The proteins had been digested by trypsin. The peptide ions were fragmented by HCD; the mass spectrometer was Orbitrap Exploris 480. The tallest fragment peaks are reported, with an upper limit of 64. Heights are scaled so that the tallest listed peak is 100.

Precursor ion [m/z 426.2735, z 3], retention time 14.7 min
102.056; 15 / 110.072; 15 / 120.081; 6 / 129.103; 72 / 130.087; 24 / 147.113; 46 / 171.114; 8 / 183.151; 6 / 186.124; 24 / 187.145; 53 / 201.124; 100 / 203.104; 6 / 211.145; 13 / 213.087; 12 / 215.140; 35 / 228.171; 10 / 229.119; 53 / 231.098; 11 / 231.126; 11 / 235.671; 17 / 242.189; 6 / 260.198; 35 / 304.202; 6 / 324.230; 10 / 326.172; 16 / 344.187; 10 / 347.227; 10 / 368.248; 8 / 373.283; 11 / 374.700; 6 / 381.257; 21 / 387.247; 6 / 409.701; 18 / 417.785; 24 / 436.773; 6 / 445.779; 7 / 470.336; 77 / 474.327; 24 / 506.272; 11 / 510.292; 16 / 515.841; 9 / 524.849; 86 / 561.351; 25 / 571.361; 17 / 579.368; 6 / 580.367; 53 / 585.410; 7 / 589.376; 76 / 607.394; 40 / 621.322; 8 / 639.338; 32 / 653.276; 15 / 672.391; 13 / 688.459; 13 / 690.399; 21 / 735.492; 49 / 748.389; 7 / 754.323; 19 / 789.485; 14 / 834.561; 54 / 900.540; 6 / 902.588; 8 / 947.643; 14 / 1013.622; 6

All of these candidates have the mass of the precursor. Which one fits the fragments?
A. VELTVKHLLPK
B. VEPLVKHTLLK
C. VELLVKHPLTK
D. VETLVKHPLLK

Option D: VETLVKHPLLK. Matched ions (b and y): 12 for A, 9 for B, 4 for C and 17 for D.

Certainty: 99%
Fragment annotation: 201.12 a2, 524.85 y9 2+, 470.34 y4, 589.38 y10 2+, 129.10 y1-H2O, 834.56 y7, 580.37 y10-H2O 2+, 187.15 y3 2+, 229.12 b2, 735.49 y6, 147.11 y1, 607.39 y5, 215.14 internal TL, 260.20 y2, 474.33 y8 2+, 417.79 y7 2+, 130.09 y1-NH3, 235.67 y4 2+, 102.06 imm E, 110.07 imm H, 947.64 y8, 211.15 internal PL, 213.09 internal ET-H2O, 231.10 internal ET, 373.28 y3, 228.17 internal VK, 324.23 internal PLL, 515.84 y9-H2O 2+, 368.25 y6 2+, 304.20 y5 2+, 203.10 internal ET-CO, 242.19 y2-H2O, 183.15 internal PL-CO